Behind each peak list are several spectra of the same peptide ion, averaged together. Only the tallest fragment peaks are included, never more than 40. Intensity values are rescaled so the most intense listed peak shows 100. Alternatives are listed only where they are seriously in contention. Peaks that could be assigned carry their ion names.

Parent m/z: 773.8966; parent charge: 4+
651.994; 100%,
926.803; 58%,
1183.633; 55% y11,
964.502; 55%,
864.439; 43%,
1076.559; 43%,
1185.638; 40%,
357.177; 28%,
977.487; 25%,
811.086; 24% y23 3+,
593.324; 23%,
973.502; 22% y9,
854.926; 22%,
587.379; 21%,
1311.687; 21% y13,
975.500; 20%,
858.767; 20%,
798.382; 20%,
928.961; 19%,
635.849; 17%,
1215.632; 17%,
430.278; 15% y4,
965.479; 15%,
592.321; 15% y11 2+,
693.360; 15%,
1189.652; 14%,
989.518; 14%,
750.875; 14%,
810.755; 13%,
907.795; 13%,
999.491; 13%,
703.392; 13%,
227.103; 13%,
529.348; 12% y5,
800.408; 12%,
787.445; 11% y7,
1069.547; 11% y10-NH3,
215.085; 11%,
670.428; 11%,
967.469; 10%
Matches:
#1 TVIGFGSPNK[Carboxymethyl]AGKEEAHGAPLGEEEVALAR, probability 0.60
#2 anything else, probability 0.40

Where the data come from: The sample material stems from Escherichia coli. The technique used to fragment the peptides was HCD.